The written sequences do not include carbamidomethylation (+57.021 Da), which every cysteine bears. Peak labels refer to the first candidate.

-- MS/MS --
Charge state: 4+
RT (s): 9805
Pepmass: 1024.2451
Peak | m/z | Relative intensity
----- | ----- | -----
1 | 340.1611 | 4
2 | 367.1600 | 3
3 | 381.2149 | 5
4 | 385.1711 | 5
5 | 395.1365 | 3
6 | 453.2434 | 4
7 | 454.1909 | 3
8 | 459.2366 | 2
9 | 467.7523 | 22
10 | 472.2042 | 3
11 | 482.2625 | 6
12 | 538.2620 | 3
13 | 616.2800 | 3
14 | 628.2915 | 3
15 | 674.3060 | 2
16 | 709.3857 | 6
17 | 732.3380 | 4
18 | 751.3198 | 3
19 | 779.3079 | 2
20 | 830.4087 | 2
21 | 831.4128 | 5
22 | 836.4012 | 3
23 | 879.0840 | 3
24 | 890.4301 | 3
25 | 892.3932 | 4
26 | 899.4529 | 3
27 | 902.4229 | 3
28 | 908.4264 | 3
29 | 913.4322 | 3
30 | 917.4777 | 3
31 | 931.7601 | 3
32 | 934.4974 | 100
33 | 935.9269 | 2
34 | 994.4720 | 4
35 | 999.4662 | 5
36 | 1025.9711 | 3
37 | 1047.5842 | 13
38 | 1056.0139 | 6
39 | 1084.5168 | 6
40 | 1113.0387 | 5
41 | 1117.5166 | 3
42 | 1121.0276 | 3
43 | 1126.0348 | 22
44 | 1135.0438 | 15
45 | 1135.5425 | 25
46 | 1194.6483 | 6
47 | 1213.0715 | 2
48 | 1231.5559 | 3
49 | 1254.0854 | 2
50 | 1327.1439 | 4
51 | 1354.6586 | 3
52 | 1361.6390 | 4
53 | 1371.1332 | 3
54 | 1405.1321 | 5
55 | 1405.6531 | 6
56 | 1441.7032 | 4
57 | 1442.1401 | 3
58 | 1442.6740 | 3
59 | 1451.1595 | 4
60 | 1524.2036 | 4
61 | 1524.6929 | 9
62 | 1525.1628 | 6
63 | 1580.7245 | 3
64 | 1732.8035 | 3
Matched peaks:
mz,ion
381.2149,y3
482.2625,y4
709.3857,y6
934.4974,y8
467.7523,y8++
1047.5842,y9
1194.6483,y10
1354.6586,y11
1441.7032,y12
836.4012,y14++
913.4322,y16++
1113.0387,y20++
538.2620,b5
732.3380,b7
831.4128,b8
994.4720,b9
628.2915,b12++
1732.8035,b16
999.4662,b18++
1056.0139,b19++
1084.5168,b20++
1135.0438,b21++
1327.1439,b25++
1524.2036,b28++
1580.7245,b29++
917.4777,y8-NH3
459.2366,y8-NH3++
1126.0348,b21-H2O++
1254.0854,b24-NH3++
1361.6390,b26-H2O++
1442.1401,b27-NH3++
340.1611,int PQN
385.1711,int PGTE
395.1365,int SCF
453.2434,int IPQN
472.2042,int PGTES
1135.5425,b21++ 13C
1524.6929,b28++ 13C
Rank 1: AISHEGHVYGFGLSNYHQLGTPGTESCFIPQNLTSFK
Reliability: 99%
Precursor error: +2.1 ppm
Matched intensity: 80%
Bond coverage: 20 of 36
Source protein: Regulator of chromosome condensation (RCC1, P18754)
Protein positions: 254-290
Protein's organism: Homo sapiens
Precursor neutral mass: 4092.951 Da
Order not fixed by the main ion series: A1-E5, G6-H7, G10-G12, L13-Y16, P22-G23, T24-E25, P30-Q31, N32-L33, S35-K37

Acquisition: Sample species: Homo sapiens. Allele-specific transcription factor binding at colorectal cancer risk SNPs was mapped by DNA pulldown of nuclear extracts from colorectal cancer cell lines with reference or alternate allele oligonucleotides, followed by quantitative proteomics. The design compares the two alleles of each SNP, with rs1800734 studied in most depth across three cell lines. Fragmentation was done with HCD.